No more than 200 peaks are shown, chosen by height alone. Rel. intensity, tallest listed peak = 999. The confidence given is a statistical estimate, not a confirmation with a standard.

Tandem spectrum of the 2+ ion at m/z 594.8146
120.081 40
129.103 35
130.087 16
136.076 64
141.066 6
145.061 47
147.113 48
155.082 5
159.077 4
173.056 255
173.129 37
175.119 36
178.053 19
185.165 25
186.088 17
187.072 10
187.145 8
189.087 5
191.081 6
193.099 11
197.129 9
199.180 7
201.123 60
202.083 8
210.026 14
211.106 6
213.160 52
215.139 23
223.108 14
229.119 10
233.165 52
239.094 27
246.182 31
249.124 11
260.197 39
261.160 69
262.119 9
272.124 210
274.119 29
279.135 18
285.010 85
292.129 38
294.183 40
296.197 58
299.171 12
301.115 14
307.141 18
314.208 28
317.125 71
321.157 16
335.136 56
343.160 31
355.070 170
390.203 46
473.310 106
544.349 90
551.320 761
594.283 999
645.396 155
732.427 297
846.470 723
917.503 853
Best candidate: [Carbamyl]-EVANSTANLVK - 90%
Modified residues: carbamylation on the N-terminus; Elemental formula: C49H85N15O19; Theoretical neutral mass: 1187.6146 Da; Precursor error: +0.0 ppm; Explained intensity: 50%; Bonds covered: 9 of 10; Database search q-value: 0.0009
Assignments:
mz,ion
129.103,y1-H2O
130.087,y1-NH3
145.061,a1
147.113,y1
173.056,b1
185.165,internal LV-CO
186.088,internal AN
189.087,internal ST
202.083,internal NS
213.160,internal LV
246.182,y2
272.124,b2
299.171,internal ANL
343.160,b3
473.310,y4
544.349,y5
645.396,y6
732.427,y7
846.470,y8
917.503,y9

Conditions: The sample was obtained from Homo sapiens. Sample conditions: clinical group: ovarian cancer metastasis; extract: ECM enrichment, urea solubilization, trypsin digest. Digestion of the proteins employed trypsin. Measurements were performed with Q Exactive as the instrument.